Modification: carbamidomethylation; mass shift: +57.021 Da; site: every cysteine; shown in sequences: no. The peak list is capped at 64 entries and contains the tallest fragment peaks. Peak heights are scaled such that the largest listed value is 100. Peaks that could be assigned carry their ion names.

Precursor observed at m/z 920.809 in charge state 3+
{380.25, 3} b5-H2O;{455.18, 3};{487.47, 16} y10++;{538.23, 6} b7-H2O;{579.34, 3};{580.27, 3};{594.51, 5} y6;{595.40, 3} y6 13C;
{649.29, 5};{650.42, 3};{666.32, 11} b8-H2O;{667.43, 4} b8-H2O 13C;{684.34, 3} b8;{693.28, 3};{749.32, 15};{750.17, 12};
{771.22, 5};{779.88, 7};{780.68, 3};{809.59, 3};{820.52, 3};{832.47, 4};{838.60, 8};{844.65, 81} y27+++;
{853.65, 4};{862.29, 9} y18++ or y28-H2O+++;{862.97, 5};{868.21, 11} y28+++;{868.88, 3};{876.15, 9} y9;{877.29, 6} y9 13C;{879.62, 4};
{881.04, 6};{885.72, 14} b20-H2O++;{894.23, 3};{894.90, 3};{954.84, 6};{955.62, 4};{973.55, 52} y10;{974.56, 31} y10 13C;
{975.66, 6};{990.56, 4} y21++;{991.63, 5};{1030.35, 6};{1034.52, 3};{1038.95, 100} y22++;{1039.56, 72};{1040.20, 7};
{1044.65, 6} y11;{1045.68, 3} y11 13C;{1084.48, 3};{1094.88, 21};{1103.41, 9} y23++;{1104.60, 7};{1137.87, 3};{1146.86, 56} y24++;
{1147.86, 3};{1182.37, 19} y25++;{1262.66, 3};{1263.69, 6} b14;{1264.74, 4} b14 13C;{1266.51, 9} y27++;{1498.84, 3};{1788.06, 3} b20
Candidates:
1) GTAPAASQPAGKPQ(deam)PGPTTAPGPQPAGPPR | 80%
Observed mass: 2759.405 Da

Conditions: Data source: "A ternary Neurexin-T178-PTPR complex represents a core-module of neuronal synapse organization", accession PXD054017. Species listed for the study: Mus musculus and Rattus norvegicus. The sample: material: brain membrane fraction; treatment: affinity purification with anti-RTN4R; method: Orbitrap Elite, CID top10. Proteins were digested with trypsin. MS2 resolution: low (0.5 m/z tolerance).